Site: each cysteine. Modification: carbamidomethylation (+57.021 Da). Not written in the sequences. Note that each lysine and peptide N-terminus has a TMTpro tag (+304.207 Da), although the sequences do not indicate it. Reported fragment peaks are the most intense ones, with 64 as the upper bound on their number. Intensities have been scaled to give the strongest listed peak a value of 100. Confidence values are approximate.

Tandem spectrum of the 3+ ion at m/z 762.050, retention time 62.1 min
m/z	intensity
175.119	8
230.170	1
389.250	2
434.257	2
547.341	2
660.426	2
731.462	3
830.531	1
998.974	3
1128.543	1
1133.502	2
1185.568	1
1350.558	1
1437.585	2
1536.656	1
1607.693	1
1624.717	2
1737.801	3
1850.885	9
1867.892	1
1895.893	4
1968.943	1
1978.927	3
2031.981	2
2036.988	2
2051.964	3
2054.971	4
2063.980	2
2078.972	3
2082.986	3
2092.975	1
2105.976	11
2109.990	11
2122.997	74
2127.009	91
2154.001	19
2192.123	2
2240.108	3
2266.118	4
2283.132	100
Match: unknown
Measured neutral mass: 2283.128 Da

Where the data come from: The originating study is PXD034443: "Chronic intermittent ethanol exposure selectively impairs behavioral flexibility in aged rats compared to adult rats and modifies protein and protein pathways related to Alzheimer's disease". Sample: Rattus norvegicus. Enzyme: trypsin. The mass spectrometer used for acquisition was Q Exactive HF.